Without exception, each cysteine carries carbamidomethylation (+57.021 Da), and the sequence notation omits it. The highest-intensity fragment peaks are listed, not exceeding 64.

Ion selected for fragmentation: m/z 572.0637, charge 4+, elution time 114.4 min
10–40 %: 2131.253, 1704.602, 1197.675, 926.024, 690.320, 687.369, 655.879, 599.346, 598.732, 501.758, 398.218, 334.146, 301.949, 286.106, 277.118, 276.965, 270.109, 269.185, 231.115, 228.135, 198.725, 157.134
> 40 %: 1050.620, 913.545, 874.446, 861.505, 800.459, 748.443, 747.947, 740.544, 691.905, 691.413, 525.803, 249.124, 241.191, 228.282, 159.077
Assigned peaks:
* 687.369 = y6
* 800.459 = y7
* 913.545 = y8
* 1050.620 = y9
* 525.803 = y9^2+
* 1197.675 = y10
* 599.346 = y10^2+
* 655.879 = y11^2+
* 691.413 = y12^2+
* 747.947 = y13^2+
* 861.505 = y16^2+
* 926.024 = y17^2+
* 159.077 = b2
* 270.109 = b3-H2O
* 228.135 = internal GAV
* 249.124 = internal EF-CO
* 277.118 = internal EF
* 398.218 = internal LFH
* 748.443 = y13^2+ 13C
Sequences that fit: {"GTEFEGAVIALFHLLATRPDK": "99%"}
Molecular formula: C105H165N27O30; Precursor error: +1.8 ppm; Intensity explained: 59%; Backbone bonds with an ion: 11 of 20; Measured neutral mass: 2284.226 Da; Order taken from the database: G1-T2, E3-F4, G6-V8, A16-K21

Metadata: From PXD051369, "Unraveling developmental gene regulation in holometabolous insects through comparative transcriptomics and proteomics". Sampled organism(s): Bombyx mori. Experimental condition: material: whole animal; time: pupa, day 3 post-pupation; stage: pupa. The digestion used trypsin. Which instrument and fragmentation? Orbitrap Exploris 480 and HCD.